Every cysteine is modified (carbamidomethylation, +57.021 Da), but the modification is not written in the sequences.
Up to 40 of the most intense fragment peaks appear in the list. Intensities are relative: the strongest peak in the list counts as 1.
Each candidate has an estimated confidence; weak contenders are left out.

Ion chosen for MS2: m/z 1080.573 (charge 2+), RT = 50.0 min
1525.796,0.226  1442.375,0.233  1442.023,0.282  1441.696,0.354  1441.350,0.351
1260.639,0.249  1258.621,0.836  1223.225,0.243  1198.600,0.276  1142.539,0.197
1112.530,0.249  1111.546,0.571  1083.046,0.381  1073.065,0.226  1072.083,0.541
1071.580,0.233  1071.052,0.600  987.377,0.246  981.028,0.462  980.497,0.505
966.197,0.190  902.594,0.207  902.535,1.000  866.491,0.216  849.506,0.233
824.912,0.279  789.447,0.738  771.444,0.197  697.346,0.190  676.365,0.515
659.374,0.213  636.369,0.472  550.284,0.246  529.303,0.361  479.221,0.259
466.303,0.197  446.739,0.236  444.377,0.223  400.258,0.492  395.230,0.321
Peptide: LSKAEFLIFMNTELGAFTK
Probability correct: 99%
Other possibilities: none close
Mods: none
Cleavages seen: 9 of 18
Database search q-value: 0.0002
Marked peaks:
395.230  y3
636.369  y6
980.497  y9
1111.546  y10
1258.621  y11
400.258  b4
529.303  b5
676.365  b6
789.447  b7
902.535  b8
771.444  b7-H2O
1071.580  prec-H2O(2+)
1072.083  prec-H2O(2+) iso1

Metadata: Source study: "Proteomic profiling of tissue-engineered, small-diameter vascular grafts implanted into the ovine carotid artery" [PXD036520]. The biological source of the sample is Ovis aries. Digested with trypsin. For these measurements the instrument was timsTOF Pro.